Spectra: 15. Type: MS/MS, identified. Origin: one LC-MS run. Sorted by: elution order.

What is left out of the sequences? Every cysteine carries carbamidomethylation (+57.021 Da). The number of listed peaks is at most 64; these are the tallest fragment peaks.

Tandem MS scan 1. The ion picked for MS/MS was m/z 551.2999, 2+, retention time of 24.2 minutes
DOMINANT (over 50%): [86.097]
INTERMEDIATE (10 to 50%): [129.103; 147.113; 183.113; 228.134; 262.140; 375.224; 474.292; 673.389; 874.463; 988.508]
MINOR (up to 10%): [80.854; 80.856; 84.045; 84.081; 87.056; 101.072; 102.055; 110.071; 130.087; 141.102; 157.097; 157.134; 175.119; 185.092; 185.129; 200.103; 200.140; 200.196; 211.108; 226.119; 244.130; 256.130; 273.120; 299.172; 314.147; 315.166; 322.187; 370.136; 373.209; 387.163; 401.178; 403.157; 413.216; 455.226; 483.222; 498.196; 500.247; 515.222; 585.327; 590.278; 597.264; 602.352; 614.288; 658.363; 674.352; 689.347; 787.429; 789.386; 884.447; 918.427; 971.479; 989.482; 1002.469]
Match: INSNAQVIDK
P(correct): 99%
Alternative assignments: none in contention
Mods: none; Chemical formula: C46H80N14O17; Bonds covered: 9 of 9; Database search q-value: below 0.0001; Measured neutral mass: 1100.585 Da
Marked peaks: 84.045 (immonium Q-17), 84.081 (immonium K-17), 86.097 (immonium L/I), 87.056 (immonium N), 101.072 (immonium Q), 129.103 (y1-18), 130.087 (y1-17), 147.113 (y1), 200.103 (AQ internal), 200.140 (a2), 211.108 (b2-17), 228.134 (b2), 244.130 (y2-18), 262.140 (y2), 273.120 (SNA internal), 299.172 (AQV internal), 314.147 (NAQ internal), 315.166 (b3), 375.224 (y3), 387.163 (NSNA internal), 401.178 (SNAQ internal), 413.216 (NAQV internal), 474.292 (y4), 483.222 (b5-17), 500.247 (b5), 585.327 (y5-17), 602.352 (y5), 673.389 (y6), 787.429 (y7), 874.463 (y8), 971.479 (y9-17), 988.508 (y9)

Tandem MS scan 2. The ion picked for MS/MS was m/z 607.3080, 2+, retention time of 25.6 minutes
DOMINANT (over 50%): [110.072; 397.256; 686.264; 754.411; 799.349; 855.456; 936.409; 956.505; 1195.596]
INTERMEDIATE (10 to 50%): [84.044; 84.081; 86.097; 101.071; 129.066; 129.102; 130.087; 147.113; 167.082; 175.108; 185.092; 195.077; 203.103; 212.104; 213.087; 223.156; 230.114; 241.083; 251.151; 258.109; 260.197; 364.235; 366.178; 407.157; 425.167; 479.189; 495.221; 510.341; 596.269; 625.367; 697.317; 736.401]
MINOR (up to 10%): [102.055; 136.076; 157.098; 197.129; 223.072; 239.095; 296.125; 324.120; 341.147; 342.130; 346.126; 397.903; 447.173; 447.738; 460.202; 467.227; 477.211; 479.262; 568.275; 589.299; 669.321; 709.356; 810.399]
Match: QETTEDIHIK
P(correct): 99%
Alternative assignments: none in contention
Mods: none; Chemical formula: C51H84N14O20; Bonds covered: 8 of 9; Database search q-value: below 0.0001; Measured neutral mass: 1212.601 Da
Marked peaks: 84.044 (immonium E-18), 84.081 (immonium K-17), 86.097 (immonium L/I), 101.071 (a1), 102.055 (immonium E), 110.072 (immonium H), 129.102 (y1-18), 130.087 (y1-17), 147.113 (y1), 175.108 (TT-28 internal), 185.092 (TT-18 internal), 203.103 (TT internal), 223.156 (IH-28 internal), 230.114 (a2), 241.083 (b2-17), 251.151 (IH internal), 258.109 (b2), 260.197 (y2), 341.147 (b3-18), 342.130 (b3-17), 346.126 (TED internal), 364.235 (IHI internal), 366.178 (DIH internal), 397.256 (y3), 447.173 (TTED internal), 460.202 (b4), 479.262 (DIHI internal), 495.221 (EDIH internal), 510.341 (y4), 625.367 (y5), 686.264 (b6-18), 736.401 (y6-18), 754.411 (y6), 799.349 (b7-18), 855.456 (y7), 936.409 (b8-18), 956.505 (y8)

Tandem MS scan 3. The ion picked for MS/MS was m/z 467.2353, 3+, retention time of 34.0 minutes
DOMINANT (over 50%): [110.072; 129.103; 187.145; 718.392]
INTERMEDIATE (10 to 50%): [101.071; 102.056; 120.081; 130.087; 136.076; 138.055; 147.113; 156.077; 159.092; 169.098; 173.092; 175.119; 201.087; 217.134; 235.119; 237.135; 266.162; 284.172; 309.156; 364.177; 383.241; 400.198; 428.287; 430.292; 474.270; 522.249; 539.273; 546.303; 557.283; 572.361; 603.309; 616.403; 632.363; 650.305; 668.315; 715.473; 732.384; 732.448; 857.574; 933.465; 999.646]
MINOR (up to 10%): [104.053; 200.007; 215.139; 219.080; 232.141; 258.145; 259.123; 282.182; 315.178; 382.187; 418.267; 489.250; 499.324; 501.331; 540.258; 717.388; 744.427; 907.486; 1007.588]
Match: HPFTGQWYVHK
P(correct): 99%
Alternative assignments: none in contention
Mods: none; Chemical formula: C68H90N18O15; Bonds covered: 8 of 10; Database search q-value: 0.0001; Measured neutral mass: 1398.684 Da
Marked peaks: 101.071 (immonium Q), 110.072 (immonium H), 120.081 (immonium F), 129.103 (y1-18), 130.087 (y1-17), 136.076 (immonium Y), 147.113 (y1), 159.092 (immonium W), 235.119 (b2), 266.162 (y2-18), 284.172 (y2), 364.177 (b3-18), 382.187 (b3), 383.241 (y3), 400.198 (YVH internal), 522.249 (b5-18), 540.258 (b5), 546.303 (y4), 650.305 (b6-18), 668.315 (b6), 732.384 (y5)

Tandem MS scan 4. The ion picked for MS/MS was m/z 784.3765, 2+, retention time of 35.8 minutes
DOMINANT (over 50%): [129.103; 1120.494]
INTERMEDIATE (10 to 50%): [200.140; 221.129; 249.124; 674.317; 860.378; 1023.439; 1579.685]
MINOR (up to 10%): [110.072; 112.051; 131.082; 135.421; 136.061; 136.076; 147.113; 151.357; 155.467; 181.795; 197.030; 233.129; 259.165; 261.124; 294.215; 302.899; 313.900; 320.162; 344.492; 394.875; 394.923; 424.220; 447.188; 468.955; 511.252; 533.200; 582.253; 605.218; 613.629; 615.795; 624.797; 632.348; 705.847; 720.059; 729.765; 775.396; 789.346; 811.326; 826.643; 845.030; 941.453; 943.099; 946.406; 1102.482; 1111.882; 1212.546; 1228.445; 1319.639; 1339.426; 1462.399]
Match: TFAKPYADYSGGYK
P(correct): 99%
Alternative assignments: none in contention
Mods: none; Chemical formula: C74H102N16O22; Bonds covered: 10 of 13; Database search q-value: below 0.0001; Measured neutral mass: 1566.738 Da
Marked peaks: 129.103 (y1-18), 136.076 (immonium Y), 147.113 (y1), 200.140 (AK internal), 221.129 (a2), 233.129 (PY-28 internal), 249.124 (b2), 261.124 (PY internal), 320.162 (b3), 424.220 (y4), 447.188 (PYAD internal), 511.252 (y5), 615.795 (y11-18^2+), 624.797 (y11^2+), 674.317 (y6), 789.346 (y7), 860.378 (y8), 1023.439 (y9), 1102.482 (y10-18), 1120.494 (y10), 1319.639 (y12)

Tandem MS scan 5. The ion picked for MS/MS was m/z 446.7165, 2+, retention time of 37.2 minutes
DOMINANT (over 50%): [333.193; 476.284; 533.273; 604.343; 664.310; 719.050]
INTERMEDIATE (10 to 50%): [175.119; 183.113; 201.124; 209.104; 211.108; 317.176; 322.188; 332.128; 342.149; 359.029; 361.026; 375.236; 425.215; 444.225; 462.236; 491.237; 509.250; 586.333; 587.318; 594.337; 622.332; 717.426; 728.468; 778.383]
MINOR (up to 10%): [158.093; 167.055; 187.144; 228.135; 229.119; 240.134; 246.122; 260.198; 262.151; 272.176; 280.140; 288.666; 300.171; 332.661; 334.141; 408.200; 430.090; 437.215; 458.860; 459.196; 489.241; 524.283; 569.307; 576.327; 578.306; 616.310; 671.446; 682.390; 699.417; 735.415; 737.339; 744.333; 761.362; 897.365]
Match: EVMAEWK
P(correct): 95%
Alternative assignments: none in contention
Mods: none; Chemical formula: C40H61N9O12S; Bonds covered: 4 of 6; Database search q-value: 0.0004; Measured neutral mass: 891.418 Da
Marked peaks: 201.124 (a2), 211.108 (b2-18), 229.119 (b2), 332.128 (MAE internal), 332.661 (y5^2+), 333.193 (y2), 342.149 (b3-18), 444.225 (y3-18), 462.236 (y3), 533.273 (y4), 664.310 (y5)
Likely interfering peptide: AHAQTIIQTLSR [z=3] - 175.119 (y1), 209.104 (b2), 262.151 (y2), 280.140 (b3), 375.236 (y3), 408.200 (b4), 476.284 (y4), 509.250 (b5), 604.343 (y5), 622.332 (b6), 717.426 (y6), 735.415 (b7)

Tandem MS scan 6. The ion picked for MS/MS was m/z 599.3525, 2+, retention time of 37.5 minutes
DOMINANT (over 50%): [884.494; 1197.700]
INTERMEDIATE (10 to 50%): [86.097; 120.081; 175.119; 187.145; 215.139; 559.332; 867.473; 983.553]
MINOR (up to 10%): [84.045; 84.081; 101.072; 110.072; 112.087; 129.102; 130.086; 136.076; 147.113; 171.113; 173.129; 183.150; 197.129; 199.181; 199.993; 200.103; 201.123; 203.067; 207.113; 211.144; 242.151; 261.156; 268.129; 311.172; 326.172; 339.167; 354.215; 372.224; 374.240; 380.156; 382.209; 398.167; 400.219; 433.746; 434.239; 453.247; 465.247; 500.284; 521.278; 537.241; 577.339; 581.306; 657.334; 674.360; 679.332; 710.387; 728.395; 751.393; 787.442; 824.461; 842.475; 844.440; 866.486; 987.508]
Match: TLVPIDEVRR
P(correct): 98%
Alternative assignments: none in contention
Mods: none; Chemical formula: C52H92N16O16; Bonds covered: 6 of 9; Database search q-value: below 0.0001; Measured neutral mass: 1196.690 Da
Marked peaks: 84.045 (immonium E-18), 86.097 (immonium L/I), 112.087 (immonium R-17), 175.119 (y1), 183.150 (PI-28 internal), 187.145 (a2), 197.129 (b2-18), 211.144 (PI internal), 215.139 (b2), 326.172 (PID internal), 433.746 (y7-18^2+), 434.239 (y7-17^2+), 559.332 (y4), 657.334 (y5-17), 674.360 (y5), 710.387 (PIDEVR internal), 787.442 (y6), 866.486 (y7-18), 884.494 (y7), 1197.700 (prec)

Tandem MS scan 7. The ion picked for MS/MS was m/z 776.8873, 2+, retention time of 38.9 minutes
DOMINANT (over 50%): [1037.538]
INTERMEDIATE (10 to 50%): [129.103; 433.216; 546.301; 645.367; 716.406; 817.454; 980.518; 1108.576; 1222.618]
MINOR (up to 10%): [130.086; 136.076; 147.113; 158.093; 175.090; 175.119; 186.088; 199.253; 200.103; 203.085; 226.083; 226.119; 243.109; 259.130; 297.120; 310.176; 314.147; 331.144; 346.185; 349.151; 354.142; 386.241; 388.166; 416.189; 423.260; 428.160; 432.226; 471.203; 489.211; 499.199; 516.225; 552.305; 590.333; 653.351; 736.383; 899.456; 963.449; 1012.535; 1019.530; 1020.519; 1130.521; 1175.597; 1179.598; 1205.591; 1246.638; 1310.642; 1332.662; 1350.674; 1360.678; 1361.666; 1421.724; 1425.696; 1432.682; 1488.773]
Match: KNAYLYM(+15.99)TEIYK
P(correct): 90%
Alternative assignments: none in contention
Mods: oxidation on M7; Chemical formula: C72H109N15O21S; Bonds covered: 7 of 11; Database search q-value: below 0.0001; Measured neutral mass: 1551.760 Da
Marked peaks: 129.103 (y1-18), 130.086 (y1-17), 136.076 (immonium Y), 147.113 (y1), 226.119 (b2-17), 310.176 (y2), 423.260 (y3), 552.305 (y4), 590.333 (b5), 653.351 (y5), 736.383 (y6-64), 899.456 (y7-64), 963.449 (y7), 1012.535 (y8-64), 1130.521 (b9), 1175.597 (y9-64), 1179.598 (b10-64), 1246.638 (y10-64), 1310.642 (y10), 1360.678 (y11-64)

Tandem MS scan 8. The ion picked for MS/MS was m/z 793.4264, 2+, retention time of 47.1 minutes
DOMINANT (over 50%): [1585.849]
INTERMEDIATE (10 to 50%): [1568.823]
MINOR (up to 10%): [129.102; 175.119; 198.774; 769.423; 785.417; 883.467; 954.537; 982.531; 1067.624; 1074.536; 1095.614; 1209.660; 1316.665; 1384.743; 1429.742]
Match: RLELQENVINMAR
P(correct): 90%
Alternative assignments: none in contention
Mods: none; Chemical formula: C66H116N22O21S; Bonds covered: 9 of 12; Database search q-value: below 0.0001; Measured neutral mass: 1584.838 Da
Marked peaks: 175.119 (y1), 769.423 (b6), 883.467 (b7), 954.537 (a8), 982.531 (b8), 1067.624 (a9), 1074.536 (y9), 1095.614 (b9), 1209.660 (b10), 1316.665 (y11), 1429.742 (y12), 1585.849 (prec)

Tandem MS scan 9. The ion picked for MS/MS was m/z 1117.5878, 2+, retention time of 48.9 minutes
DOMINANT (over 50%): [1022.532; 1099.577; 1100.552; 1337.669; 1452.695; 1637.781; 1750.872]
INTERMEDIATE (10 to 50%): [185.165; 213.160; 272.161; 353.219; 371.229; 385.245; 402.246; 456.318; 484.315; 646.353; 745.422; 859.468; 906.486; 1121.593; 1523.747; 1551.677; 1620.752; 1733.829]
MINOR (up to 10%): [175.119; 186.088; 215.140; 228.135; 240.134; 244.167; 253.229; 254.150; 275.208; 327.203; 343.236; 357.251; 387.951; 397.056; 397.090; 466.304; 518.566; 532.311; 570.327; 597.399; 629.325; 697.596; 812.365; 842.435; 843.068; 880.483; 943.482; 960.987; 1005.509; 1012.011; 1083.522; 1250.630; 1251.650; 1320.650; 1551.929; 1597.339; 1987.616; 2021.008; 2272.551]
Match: VITGILNADSEVYNVNEQKK
P(correct): 99%
Alternative assignments: none in contention
Mods: none; Chemical formula: C97H160N26O34; Bonds covered: 16 of 19; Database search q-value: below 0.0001; Measured neutral mass: 2233.161 Da
Marked peaks: 185.165 (a2), 186.088 (NA internal), 213.160 (b2), 215.140 (IT internal), 228.135 (LN internal), 254.150 (ITG-18 internal), 272.161 (ITG internal), 275.208 (y2), 343.236 (a4), 353.219 (b4-18), 371.229 (b4), 385.245 (ITGI internal), 456.318 (a5), 466.304 (b5-18), 484.315 (b5), 532.311 (y4), 597.399 (b6), 629.325 (y5-17), 646.353 (y5), 745.422 (y6), 842.435 (y7-17), 859.468 (y7), 880.483 (b9-17), 960.987 (y17^2+), 1005.509 (y8-17), 1022.532 (y8), 1121.593 (y9), 1250.630 (y10), 1320.650 (y11-17), 1337.669 (y11), 1452.695 (y12), 1523.747 (y13), 1620.752 (y14-17), 1637.781 (y14), 1733.829 (y15-17), 1750.872 (y15)

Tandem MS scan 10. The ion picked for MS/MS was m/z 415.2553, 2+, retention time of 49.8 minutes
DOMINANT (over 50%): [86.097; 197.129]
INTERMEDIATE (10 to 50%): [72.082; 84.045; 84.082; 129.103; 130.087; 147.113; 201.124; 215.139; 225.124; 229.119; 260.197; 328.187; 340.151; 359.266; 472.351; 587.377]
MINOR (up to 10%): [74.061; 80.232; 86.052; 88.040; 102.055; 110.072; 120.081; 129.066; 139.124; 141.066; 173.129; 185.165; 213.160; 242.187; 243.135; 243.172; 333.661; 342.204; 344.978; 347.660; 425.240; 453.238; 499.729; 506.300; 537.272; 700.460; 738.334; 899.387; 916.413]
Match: ELDLVLK
P(correct): 98%
Alternative assignments: none in contention
Mods: none; Chemical formula: C38H68N8O12; Bonds covered: 6 of 6; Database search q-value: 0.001; Measured neutral mass: 828.496 Da
Marked peaks: 72.082 (immonium V), 84.045 (immonium E-18), 84.082 (immonium K-17), 86.097 (immonium L/I), 88.040 (immonium D), 102.055 (a1), 129.103 (y1-18), 130.087 (y1-17), 147.113 (y1), 185.165 (LV-28 internal), 201.124 (LD-28 internal), 213.160 (LV internal), 215.139 (a2), 225.124 (b2-18), 229.119 (LD internal), 242.187 (y2-18), 243.135 (b2), 243.172 (y2-17), 260.197 (y2), 328.187 (DLV internal), 340.151 (b3-18), 342.204 (LDL internal), 359.266 (y3), 453.238 (b4-18), 472.351 (y4), 587.377 (y5), 700.460 (y6)

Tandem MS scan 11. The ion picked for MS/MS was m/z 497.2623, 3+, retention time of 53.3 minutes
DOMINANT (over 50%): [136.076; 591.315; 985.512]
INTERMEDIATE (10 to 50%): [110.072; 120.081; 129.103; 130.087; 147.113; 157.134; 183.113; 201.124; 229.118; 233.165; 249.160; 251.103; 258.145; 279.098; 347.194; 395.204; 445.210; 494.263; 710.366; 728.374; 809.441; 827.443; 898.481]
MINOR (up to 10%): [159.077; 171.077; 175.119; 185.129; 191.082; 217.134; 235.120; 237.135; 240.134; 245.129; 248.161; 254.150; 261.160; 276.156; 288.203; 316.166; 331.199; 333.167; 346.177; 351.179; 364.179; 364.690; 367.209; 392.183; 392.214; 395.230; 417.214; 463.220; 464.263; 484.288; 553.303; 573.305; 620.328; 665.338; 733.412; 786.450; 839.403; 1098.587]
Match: LDYLSAVHPFAEK
P(correct): 99%
Alternative assignments: none in contention
Mods: none; Chemical formula: C70H104N16O20; Bonds covered: 11 of 12; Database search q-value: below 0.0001; Measured neutral mass: 1488.765 Da
Marked peaks: 110.072 (immonium H), 120.081 (immonium F), 129.103 (y1-18), 130.087 (y1-17), 136.076 (immonium Y), 147.113 (y1), 159.077 (SA internal), 201.124 (a2), 217.134 (PF-28 internal), 229.118 (b2), 235.120 (HP internal), 237.135 (VH internal), 245.129 (PF internal), 251.103 (DY-28 internal), 258.145 (y2-18), 276.156 (y2), 279.098 (DY internal), 316.166 (PFA internal), 347.194 (y3), 364.690 (y6^2+), 392.183 (b3), 395.204 (SAVH internal), 445.210 (PFAE internal), 494.263 (y4), 573.305 (y5-18), 591.315 (y5), 710.366 (y6-18), 728.374 (y6), 827.443 (y7), 898.481 (y8), 985.512 (y9), 1098.587 (y10)

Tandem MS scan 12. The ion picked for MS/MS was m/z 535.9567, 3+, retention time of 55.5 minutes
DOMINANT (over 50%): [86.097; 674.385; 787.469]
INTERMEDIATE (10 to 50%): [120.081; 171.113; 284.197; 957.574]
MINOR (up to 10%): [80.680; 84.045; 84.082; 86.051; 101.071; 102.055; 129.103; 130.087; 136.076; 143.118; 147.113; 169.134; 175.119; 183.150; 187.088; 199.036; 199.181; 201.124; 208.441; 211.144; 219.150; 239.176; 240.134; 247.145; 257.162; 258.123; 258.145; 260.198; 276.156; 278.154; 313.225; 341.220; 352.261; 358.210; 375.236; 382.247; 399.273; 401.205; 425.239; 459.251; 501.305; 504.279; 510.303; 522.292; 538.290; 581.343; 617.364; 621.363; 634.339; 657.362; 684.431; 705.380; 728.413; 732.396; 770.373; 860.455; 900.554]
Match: KGPVQAFEQVFVEK
P(correct): 90%
Alternative assignments: none in contention
Mods: none; Chemical formula: C75H116N18O21; Bonds covered: 8 of 13; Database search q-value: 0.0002; Measured neutral mass: 1604.848 Da
Marked peaks: 84.045 (immonium E-18), 84.082 (immonium K-17), 101.071 (immonium Q), 102.055 (immonium E), 120.081 (immonium F), 129.103 (y1-18), 130.087 (y1-17), 147.113 (y1), 247.145 (b5-17^2+), 258.145 (y2-18), 276.156 (y2), 382.247 (b4), 504.279 (y4-18), 510.303 (b5), 522.292 (y4), 581.343 (b6), 621.363 (y5), 728.413 (b7), 732.396 (y6-17), 860.455 (y7-18)
Likely interfering peptide: IGIIGLETVR [z=2] - 171.113 (b2), 175.119 (y1), 284.197 (b3), 375.236 (y3), 617.364 (y5), 674.385 (y6), 787.469 (y7), 900.554 (y8), 957.574 (y9)

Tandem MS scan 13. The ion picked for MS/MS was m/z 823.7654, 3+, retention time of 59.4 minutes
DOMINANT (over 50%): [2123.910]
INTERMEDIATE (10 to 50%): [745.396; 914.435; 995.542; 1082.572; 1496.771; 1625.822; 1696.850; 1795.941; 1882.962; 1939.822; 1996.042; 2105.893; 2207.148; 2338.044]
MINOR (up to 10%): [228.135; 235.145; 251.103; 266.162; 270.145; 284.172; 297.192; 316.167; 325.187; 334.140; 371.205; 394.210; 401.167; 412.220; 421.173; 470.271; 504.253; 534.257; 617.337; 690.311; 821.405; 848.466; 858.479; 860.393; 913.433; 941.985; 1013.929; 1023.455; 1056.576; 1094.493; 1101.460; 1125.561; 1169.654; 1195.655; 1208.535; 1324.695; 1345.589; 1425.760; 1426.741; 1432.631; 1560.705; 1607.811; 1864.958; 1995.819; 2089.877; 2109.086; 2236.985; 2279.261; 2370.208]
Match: VYPNISVAEATELSHIQISQNR
P(correct): 99%
Alternative assignments: none in contention
Mods: none; Chemical formula: C107H173N31O36; Bonds covered: 17 of 21; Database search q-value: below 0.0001; Measured neutral mass: 2468.274 Da
Marked peaks: 228.135 (NI internal), 235.145 (a2), 325.187 (PNI internal), 412.220 (PNIS internal), 504.253 (y4), 617.337 (y5), 745.396 (y6), 858.479 (y7), 941.985 (y17^2+), 995.542 (y8), 1082.572 (y9), 1195.655 (y10), 1324.695 (y11), 1425.760 (y12), 1496.771 (y13), 1607.811 (y14-18), 1625.822 (y14), 1696.850 (y15), 1795.941 (y16), 1864.958 (y17-18), 1882.962 (y17), 1996.042 (y18), 2207.148 (y20), 2370.208 (y21)

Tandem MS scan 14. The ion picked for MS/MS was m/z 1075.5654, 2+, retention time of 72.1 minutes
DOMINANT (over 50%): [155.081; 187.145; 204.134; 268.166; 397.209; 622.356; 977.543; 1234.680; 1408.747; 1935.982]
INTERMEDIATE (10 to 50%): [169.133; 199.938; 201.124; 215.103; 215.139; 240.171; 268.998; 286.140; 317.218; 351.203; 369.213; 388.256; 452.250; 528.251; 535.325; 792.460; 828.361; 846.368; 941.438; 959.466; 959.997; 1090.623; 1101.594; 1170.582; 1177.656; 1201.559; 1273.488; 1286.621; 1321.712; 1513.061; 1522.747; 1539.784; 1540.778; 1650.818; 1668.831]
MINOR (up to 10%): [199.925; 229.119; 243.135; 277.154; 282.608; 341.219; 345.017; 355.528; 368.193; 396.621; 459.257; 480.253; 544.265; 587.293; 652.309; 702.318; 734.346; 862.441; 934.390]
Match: TIPGIEMSSGSLGQGISFALGK
P(correct): 99%
Alternative assignments: none in contention
Mods: none; Chemical formula: C94H156N24O31S; Bonds covered: 16 of 21; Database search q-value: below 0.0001; Measured neutral mass: 2149.116 Da
Marked peaks: 155.081 (PG internal), 187.145 (a2), 201.124 (SL internal), 204.134 (y2), 215.139 (b2), 243.135 (IE internal), 268.166 (IPG internal), 317.218 (y3), 341.219 (a4), 351.203 (b4-18), 369.213 (b4), 388.256 (y4), 397.209 (PGIE internal), 528.251 (PGIEM internal), 535.325 (y5), 622.356 (y6), 792.460 (y8), 977.543 (y10), 1090.623 (y11), 1177.656 (y12), 1234.680 (y13), 1321.712 (y14), 1408.747 (y15), 1522.747 (y16-17), 1539.784 (y16), 1540.778 (y16 isotope), 1650.818 (y17-18), 1668.831 (y17), 1935.982 (y20)

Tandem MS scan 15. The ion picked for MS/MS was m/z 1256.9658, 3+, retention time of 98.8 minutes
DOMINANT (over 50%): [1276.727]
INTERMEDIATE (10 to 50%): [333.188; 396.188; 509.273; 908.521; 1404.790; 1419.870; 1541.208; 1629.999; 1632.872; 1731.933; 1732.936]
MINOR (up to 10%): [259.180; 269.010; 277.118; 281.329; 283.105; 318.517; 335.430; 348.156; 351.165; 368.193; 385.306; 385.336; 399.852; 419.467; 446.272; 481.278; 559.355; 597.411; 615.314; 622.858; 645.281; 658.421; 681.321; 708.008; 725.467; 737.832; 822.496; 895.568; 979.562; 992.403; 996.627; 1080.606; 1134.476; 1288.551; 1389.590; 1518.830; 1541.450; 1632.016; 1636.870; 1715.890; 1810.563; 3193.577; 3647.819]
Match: ETANSCTIDAATAVSVFEAVVNNQPVTASYVLITGR
P(correct): 90%
Alternative assignments: none in contention
Mods: only the fixed ones; Chemical formula: C162H262N44O57S; Bonds covered: 14 of 35; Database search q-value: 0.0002; Measured neutral mass: 3767.876 Da
Marked peaks: 277.118 (FE internal), 333.188 (y3), 348.156 (FEA internal), 446.272 (y4), 481.278 (y9-18^2+), 559.355 (y5), 658.421 (y6), 908.521 (y8), 979.562 (y9), 992.403 (b9), 1080.606 (y10), 1134.476 (b11), 1276.727 (y12), 1288.551 (b13-18), 1404.790 (y13), 1518.830 (y14), 1632.872 (y15), 1731.933 (y16), 1732.936 (y16 isotope)

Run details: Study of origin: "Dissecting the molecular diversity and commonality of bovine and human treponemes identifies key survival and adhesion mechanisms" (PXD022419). Sample details: organism: Treponema phagedenis; material: cell pellet. Digest: trypsin. Mass spectrometer used: Q Exactive.